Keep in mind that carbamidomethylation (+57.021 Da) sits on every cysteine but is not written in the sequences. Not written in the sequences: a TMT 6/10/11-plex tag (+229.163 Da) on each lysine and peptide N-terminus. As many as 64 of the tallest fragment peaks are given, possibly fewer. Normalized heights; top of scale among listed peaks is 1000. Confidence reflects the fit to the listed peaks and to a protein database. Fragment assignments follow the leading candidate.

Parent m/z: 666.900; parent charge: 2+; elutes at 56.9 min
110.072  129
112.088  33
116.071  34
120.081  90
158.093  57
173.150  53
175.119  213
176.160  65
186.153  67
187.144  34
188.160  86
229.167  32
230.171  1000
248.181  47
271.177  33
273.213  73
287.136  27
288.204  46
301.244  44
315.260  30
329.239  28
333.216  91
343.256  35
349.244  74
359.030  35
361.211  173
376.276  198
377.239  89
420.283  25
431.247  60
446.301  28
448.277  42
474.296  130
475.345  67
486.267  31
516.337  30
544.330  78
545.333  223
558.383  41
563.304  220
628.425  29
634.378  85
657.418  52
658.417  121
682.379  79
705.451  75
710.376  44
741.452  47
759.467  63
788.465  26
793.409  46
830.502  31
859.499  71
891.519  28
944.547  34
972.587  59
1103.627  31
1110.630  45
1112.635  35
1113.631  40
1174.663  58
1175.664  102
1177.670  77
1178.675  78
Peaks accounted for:
175.119 → y(1)
288.204 → y(2)
788.465 → y(7)
859.499 → y(8)
972.587 → y(9)
361.211 → b(1)
474.296 → b(2)
545.333 → b(3)
658.417 → b(4)
759.467 → b(5)
830.502 → b(6)
944.547 → b(7)
158.093 → y(1)-17
271.177 → y(2)-17
486.267 → y(4)-17
741.452 → b(5)-18
333.216 → a(1)
446.301 → a(2)
287.136 → internal TAN
112.088 → imm R-17
230.171 → tag ion
Putative peptide: MLAITANTLR (prob. 0.99)
Modifications: only the fixed ones
Theoretical neutral mass: 1331.7798 Da
Explained intensity: 48%
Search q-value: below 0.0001
Neutral mass: 1331.785 Da
Order taken from the database: none

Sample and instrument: Sample source (organism): Mus musculus. Conditions of this sample: material: skeletal muscle. Protein cleavage by trypsin. Tandem mass spectra were obtained on Q Exactive HF.